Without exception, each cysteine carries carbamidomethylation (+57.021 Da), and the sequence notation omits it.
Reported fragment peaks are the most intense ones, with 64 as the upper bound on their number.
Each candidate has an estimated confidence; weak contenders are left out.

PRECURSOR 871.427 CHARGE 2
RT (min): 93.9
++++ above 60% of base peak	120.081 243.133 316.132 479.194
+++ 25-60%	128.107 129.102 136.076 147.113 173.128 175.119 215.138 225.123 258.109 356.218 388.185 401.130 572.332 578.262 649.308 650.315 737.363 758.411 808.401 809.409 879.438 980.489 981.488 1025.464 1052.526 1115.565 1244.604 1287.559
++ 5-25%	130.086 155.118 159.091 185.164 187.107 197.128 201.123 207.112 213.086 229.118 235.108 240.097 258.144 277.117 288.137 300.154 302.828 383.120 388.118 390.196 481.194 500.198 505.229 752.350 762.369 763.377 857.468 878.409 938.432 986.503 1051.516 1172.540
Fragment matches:
y1+ +K: 147.113
y4+ +ADG: 390.196
y7+ +NTF: 752.350
y8+ +W: 938.432
y9+ +S: 1025.464
y10+ +F: 1172.540
y11+ +D: 1287.559
b2+ +IE: 243.133
b3+ +L: 356.218
y1-H2O+: 129.102
y1-NH3+: 130.086
y2-NH3+: 187.107
y10-NH3++: 578.262
b2-H2O+: 225.123
a2+: 215.138
imm(F): 120.081
imm(W): 159.091
Rank 1: IELVDFSWNTFADGK, very strong, 99%
Chemical formula: C81H116N18O25
Calculated monoisotopic mass: 1740.8359 Da
Intensity explained: 30%
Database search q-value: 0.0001
Source protein: Phospholipid-transporting ATPase IC (Atp8b1, Q148W0)
Location: 490-504
Taxon: Mus musculus

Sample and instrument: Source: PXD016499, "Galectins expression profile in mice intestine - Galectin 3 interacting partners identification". The sample comes from Mus musculus. Protease for the digest: trypsin. Peptide fragmentation: HCD.